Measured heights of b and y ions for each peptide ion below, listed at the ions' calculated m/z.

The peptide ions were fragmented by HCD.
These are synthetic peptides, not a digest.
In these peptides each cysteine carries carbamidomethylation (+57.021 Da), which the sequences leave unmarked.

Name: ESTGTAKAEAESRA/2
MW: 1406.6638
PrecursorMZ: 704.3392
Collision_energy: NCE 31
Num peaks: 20
333.188 56 y3
431.225 10 y8^2
462.231 8 y4
466.743 7 y9^2
517.267 15 y10^2
533.268 27 y5
545.778 27 y11^2
596.302 57 y12^2
639.818 46 y13^2
659.815 33 b13^2
662.310 43 y6
733.348 100 y7
746.368 12 b8
861.442 62 y8
875.411 10 b9
932.480 47 y9
1033.527 12 y10
1075.490 10 b11
1090.549 14 y11
1191.596 16 y12

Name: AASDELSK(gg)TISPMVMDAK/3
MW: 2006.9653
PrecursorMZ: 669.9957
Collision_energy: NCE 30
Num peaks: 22
143.081 33 b2
147.113 15 y1
218.150 25 y2
230.114 10 b3
333.177 12 y3
345.140 6 b4
396.193 32 y7^2
439.709 12 y8^2
464.217 26 y4
474.183 8 b5
563.286 23 y5
587.267 11 b6
674.299 5 b7
694.326 18 y6
711.360 7 y12^2
767.902 7 y13^2
791.379 98 y7
878.411 100 y8
933.453 8 y16^2
991.495 21 y9
1017.485 15 b9
1092.543 25 y10

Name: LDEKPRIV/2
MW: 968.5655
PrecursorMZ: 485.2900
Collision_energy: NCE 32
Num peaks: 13
118.086 2 y1
229.118 19 b2
306.713 5 y5^2
358.161 3 b3
370.208 4 b6^2
371.235 12 y6^2
387.271 2 y3
426.751 1 b7^2
428.748 28 y7^2
484.324 100 y4
612.419 23 y5
741.462 30 y6
856.489 27 y7

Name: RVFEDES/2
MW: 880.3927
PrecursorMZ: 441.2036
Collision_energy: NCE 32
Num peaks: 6
106.050 24 y1
256.177 7 b2
403.245 14 b3
532.288 21 b4
647.315 100 b5
776.357 17 b6

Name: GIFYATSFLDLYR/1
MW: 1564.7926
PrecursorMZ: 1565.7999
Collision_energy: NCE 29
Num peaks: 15
175.119 15 y1
318.181 3 b3
338.182 5 y2
451.266 100 y3
552.282 3 b5
566.293 8 y4
653.329 3 b6
679.377 3 y5
740.361 3 b7
887.430 4 b8
913.478 3 y7
1000.514 3 b9
1085.563 3 y9
1115.541 6 b10
1391.688 3 b12